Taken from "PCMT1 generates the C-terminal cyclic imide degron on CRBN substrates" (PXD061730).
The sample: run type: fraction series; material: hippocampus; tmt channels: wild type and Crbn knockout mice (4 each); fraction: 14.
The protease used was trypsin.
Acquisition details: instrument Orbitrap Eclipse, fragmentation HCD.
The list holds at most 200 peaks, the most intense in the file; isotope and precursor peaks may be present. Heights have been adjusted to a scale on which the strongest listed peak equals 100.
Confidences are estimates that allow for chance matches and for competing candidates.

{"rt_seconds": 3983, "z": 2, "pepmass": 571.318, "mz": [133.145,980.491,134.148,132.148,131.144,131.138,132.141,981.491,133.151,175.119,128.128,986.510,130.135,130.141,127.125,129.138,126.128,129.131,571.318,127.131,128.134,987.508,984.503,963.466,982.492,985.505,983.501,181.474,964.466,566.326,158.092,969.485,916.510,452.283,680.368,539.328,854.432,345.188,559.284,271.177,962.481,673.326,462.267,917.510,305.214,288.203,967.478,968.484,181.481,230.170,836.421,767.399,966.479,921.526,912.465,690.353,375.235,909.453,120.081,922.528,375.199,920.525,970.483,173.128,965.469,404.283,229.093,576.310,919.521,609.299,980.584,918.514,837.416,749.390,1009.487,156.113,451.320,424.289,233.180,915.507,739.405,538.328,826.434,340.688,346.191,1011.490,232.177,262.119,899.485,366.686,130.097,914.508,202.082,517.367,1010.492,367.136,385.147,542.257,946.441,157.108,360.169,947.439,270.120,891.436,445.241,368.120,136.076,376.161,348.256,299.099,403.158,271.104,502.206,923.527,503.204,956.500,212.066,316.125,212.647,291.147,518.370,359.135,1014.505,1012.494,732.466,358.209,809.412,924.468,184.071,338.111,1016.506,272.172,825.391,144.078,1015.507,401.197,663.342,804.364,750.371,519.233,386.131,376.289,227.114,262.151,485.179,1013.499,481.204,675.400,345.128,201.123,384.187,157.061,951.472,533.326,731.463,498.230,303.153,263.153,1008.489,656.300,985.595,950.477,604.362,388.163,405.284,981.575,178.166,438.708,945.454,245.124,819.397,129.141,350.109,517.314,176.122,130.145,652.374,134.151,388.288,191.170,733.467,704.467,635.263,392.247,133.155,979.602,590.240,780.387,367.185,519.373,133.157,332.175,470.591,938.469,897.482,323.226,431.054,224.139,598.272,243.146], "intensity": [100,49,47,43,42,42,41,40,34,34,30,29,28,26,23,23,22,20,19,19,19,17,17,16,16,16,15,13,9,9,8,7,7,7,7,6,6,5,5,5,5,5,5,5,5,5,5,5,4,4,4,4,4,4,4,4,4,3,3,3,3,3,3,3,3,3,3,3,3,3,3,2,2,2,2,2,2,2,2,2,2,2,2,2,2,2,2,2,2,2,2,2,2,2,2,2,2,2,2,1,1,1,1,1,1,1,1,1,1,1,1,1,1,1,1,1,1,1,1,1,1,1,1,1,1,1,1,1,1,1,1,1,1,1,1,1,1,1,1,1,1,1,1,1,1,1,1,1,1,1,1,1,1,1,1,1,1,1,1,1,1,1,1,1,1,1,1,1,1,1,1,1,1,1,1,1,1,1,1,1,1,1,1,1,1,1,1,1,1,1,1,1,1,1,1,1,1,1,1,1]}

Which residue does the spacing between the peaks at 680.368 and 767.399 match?
Spacing 87.031 -> serine (S), residue mass 87.032.

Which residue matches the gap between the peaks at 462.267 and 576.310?
The spacing comes out at 114.043. That corresponds to asparagine (N), residue mass 114.043.

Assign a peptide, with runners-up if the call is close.
- [TMTpro]-FNNSSLR (99%)

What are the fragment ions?
ion	m/z
Imm-F	120.081
tag reporter	126.128
tag reporter	127.125
tag reporter	127.131
tag reporter	128.128
tag reporter	128.134
tag reporter	129.131
tag reporter	129.138
tag reporter	129.141
tag reporter	130.135
tag reporter	130.141
tag reporter	130.145
tag reporter	131.138
tag reporter	131.144
tag reporter	132.141
tag reporter	132.148
tag reporter	133.145
tag reporter	133.151
tag reporter	133.155
tag reporter	133.157
tag reporter	134.148
tag reporter	134.151
y1-H2O	157.108
y1-NH3	158.092
y1	175.119
y1 iso1	176.122
y2-NH3	271.177
y2	288.203
cleaved tag	305.214
int. NNS	316.125
y3-NH3	358.209
y3	375.235
int. NNSS	403.158
a1	424.289
y4-NH3	445.241
b1	452.283
y4	462.267
a2	538.328
y5-NH3	559.284
b2	566.326
precursor²⁺	571.318
y5	576.310
a3	652.374
b3-NH3	663.342
y6-NH3	673.326
b3	680.368
y6	690.353
a4	739.405
b4-H2O	749.390
b4-NH3	750.371
b4	767.399
a5	826.434
b5-H2O	836.421
b5	854.432

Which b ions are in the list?
b1, b2, b3, b4 and b5.

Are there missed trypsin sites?
Missed cleavages: none.

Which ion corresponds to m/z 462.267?
That's y4 at m/z 462.267, in other words the last 4 residues (SSLR), charge 1+.